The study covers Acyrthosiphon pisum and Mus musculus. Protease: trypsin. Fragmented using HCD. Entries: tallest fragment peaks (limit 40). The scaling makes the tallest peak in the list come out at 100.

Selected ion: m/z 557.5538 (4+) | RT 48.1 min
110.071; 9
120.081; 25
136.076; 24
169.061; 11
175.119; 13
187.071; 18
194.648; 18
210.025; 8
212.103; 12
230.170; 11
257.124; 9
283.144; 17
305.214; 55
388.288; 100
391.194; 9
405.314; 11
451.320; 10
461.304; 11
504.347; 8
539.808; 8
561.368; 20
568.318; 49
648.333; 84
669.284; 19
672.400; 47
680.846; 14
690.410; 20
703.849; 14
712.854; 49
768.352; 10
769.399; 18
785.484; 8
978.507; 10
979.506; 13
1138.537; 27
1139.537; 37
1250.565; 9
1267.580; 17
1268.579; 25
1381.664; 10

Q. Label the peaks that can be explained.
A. [(169.06, "b2-H2O"), (187.07, "b2"), (305.21, "tag ion"), (451.32, "y1"), (539.81, "y7++"), (561.37, "internal GAK[TMTpro]"), (568.32, "y8++"), (648.33, "y9++"), (672.40, "b4-H2O"), (690.41, "b4"), (703.85, "y10-H2O++"), (712.85, "y10++"), (769.40, "y11++"), (785.48, "b5-H2O")]

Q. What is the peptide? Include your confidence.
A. EGAK[TMTpro]LEC[Carbamidomethyl]GGGRWGNK[TMTpro] 99%

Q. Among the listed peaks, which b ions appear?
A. b2 and b4.